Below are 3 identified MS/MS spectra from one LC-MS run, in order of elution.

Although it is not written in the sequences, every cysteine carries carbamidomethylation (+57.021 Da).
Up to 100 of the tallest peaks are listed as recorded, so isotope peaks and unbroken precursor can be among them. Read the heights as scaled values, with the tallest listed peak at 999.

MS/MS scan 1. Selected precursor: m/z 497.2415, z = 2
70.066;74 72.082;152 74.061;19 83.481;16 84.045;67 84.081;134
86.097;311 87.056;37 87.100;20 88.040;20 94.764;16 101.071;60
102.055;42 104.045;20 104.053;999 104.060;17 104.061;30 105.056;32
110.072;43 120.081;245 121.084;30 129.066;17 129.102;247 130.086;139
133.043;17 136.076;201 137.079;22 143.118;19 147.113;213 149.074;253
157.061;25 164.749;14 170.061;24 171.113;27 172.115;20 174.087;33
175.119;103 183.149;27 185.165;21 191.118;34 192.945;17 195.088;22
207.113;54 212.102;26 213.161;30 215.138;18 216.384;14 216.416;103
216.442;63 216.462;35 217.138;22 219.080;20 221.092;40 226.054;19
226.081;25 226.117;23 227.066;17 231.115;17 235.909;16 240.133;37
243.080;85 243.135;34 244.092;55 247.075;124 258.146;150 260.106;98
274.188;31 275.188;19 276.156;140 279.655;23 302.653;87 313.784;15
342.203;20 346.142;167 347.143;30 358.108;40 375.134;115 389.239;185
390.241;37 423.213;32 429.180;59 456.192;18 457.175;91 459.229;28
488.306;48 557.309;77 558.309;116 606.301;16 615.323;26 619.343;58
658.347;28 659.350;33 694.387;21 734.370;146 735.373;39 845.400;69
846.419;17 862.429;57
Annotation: y1 (147.113) | y2 (276.156) | y3 (389.239) | y4 (488.306) | y5 (619.343) | y6 (734.370) | y7 (862.429) | b2 (260.106) | b3 (375.134) | y1-H2O (129.102) | y1-NH3 (130.086) | y2-H2O (258.146) | y7-NH3 (845.400) | y7-NH3^2 (423.213) | b2-NH3 (243.080) | b3-NH3 (358.108) | int. VL-CO (185.165) | int. VL (213.161) | int. LE-CO (215.138) | int. DM-CO (219.080) | int. MV (231.115) | int. LE (243.135) | int. QD (244.092) | int. DM (247.075) | int. VLE (342.203) | int. DMV (346.142) | int. DMVL (459.229) | imm(V) (72.082) | imm(E-H2O) (84.045) | imm(K-NH3) (84.081) | imm(L/I) (86.097) | imm(D) (88.040) | imm(Q) (101.071) | imm(E) (102.055) | imm(M) (104.053) | imm(L/I) iso1 (87.100) | imm(M) iso1 (105.056) | int. DMV iso1 (347.143) | y3 iso1 (390.241) | y6 iso1 (735.373)
Leading candidate: MQDMVLEK
Match probability: 99%
Modifications: none | Matched intensity: 62% | Backbone bonds with an ion: 7 of 7 | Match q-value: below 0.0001 | Species: Echinococcus multilocularis | Precursor neutral mass: 992.468 Da

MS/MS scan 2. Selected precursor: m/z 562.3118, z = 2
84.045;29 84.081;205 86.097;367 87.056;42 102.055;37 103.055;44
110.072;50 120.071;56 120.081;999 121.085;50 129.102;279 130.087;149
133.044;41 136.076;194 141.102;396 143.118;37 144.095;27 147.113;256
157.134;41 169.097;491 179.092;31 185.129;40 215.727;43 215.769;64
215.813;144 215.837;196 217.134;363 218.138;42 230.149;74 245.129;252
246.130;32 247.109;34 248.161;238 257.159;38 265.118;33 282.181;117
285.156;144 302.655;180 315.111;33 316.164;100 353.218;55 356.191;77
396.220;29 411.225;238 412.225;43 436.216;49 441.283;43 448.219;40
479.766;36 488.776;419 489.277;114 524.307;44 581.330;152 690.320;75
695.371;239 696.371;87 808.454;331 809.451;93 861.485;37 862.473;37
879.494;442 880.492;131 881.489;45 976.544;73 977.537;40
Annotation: y1 (147.113) | y2 (248.161) | y3 (411.225) | y4 (524.307) | y5 (581.330) | y6 (695.371) | y7 (808.454) | y8 (879.494) | y9 (976.544) | y9^2 (488.776) | b2 (245.129) | b3 (316.164) | y1-H2O (129.102) | y1-NH3 (130.087) | y2-H2O (230.149) | y7-NH3^2 (396.220) | y8-H2O (861.485) | y8-NH3 (862.473) | y9-H2O^2 (479.766) | a2 (217.134) | int. PA-CO (141.102) | int. AL-CO (157.134) | int. PA (169.097) | int. AL (185.129) | int. YT-H2O (247.109) | int. YT (265.118) | int. PAL (282.181) | int. LNG (285.156) | int. ALNG (356.191) | int. NGLY (448.219) | imm(K-NH3) (84.081) | imm(L/I) (86.097) | imm(N) (87.056) | imm(F) (120.081) | imm(Y) (136.076) | imm(F) iso1 (121.085) | a2 iso1 (218.138) | b2 iso1 (246.130) | y3 iso1 (412.225) | y9^2 iso1 (489.277) | y6 iso1 (696.371) | y7 iso1 (809.451) | y8 iso1 (880.492) | y8 iso2 (881.489)
Leading candidate: FPALNGLYTK
Match probability: 99%
Modifications: none | Matched intensity: 85% | Backbone bonds with an ion: 9 of 9 | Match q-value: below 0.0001 | Species: Echinococcus multilocularis | Precursor neutral mass: 1122.609 Da

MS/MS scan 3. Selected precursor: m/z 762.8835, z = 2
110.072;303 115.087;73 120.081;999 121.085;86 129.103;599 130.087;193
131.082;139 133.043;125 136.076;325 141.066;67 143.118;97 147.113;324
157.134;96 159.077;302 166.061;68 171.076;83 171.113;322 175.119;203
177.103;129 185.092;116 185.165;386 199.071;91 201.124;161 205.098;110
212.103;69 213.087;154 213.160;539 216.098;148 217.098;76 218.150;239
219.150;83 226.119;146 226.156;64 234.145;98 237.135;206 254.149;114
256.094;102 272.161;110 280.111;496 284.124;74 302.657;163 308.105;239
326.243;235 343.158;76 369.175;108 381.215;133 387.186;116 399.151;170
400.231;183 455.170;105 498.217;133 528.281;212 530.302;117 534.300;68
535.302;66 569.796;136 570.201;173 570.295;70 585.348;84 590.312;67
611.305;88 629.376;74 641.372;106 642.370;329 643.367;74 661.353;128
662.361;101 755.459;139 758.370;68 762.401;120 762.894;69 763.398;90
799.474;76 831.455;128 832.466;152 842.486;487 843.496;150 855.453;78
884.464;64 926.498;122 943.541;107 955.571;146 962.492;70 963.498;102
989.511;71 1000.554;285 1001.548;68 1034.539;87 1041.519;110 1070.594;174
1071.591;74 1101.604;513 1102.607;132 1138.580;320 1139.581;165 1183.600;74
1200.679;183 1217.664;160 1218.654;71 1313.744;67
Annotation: y1 (147.113) | y2 (218.150) | y3 (381.215) | y4 (528.281) | y5 (641.372) | y7 (855.453) | y8 (926.498) | y9 (1041.519) | y10 (1138.580) | y10^2 (569.796) | b2 (171.113) | b3 (272.161) | b4 (387.186) | y1-H2O (129.103) | y1-NH3 (130.087) | y2-NH3 (201.124) | b3-H2O (254.149) | b4-H2O (369.175) | a2 (143.118) | int. PDA (284.124) | int. DPDA (399.151) | int. PDADV (498.217) | int. PDADVI (611.305) | imm(F) (120.081) | imm(Y) (136.076) | imm(F) iso1 (121.085) | y10^2 iso1 (570.295) | y10 iso1 (1139.581)
Leading candidate: LGTDPDADVIFYAK
Match probability: 99%
Modifications: none | Matched intensity: 35% | Backbone bonds with an ion: 11 of 13 | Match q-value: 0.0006 | Species: Echinococcus multilocularis | Precursor neutral mass: 1523.752 Da
Apparently also in the isolation window: CFFDISIGGKPAGR, 2+, precursor 762.89. Ions: y1 (175.119) | b2 (308.105) | y4 (400.231) | b4 (570.201) | y6 (585.348) | y7 (642.370) | y9 (842.486) | y10 (955.571) | y11 (1070.594) | y12 (1217.664)

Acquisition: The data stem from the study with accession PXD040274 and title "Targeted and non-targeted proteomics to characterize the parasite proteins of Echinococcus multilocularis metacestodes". The sample comes from Echinococcus multilocularis. Digest: trypsin. Fragmentation: HCD.